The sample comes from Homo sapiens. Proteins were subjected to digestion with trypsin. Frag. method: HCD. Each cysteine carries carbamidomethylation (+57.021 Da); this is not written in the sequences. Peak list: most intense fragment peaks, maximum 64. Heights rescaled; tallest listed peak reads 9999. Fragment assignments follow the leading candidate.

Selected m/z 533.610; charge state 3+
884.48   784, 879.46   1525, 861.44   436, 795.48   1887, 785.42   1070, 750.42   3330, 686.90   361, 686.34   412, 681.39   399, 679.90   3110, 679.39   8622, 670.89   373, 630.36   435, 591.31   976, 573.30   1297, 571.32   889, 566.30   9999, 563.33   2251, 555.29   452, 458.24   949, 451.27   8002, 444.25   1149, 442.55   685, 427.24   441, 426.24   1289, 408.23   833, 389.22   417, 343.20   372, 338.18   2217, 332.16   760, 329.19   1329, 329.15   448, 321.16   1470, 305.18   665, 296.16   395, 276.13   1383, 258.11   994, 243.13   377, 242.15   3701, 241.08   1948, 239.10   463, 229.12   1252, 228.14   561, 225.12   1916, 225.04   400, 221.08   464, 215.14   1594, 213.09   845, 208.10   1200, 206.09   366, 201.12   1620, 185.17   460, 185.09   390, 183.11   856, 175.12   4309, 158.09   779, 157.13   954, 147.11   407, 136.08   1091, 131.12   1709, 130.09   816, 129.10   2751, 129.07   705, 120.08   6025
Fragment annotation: {"175.12": "y1", "338.18": "y2", "451.27": "y3", "566.30": "y4", "679.39": "y5", "750.42": "y6", "879.46": "y7", "242.15": "b2", "343.20": "b3", "444.25": "b4", "591.31": "b5", "158.09": "y1-NH3", "321.16": "y2-NH3", "861.44": "y7-H2O", "225.12": "b2-NH3", "426.24": "b4-H2O", "573.30": "b5-H2O", "201.12": "LD-CO internal", "229.12": "LD internal", "120.08": "immonium F", "136.08": "immonium Y"}
Suggested sequence: LQTTFQ(+0.98)EALDLYR
P(correct): 70%
Also possible: LQTTFQEALDLYR with an M+1 precursor [25%]
Protein match: WD repeat-containing protein 62 (WDR62, O43379)
Protein positions: 1419-1431
Species: Homo sapiens
Neutral mass: 1597.808 Da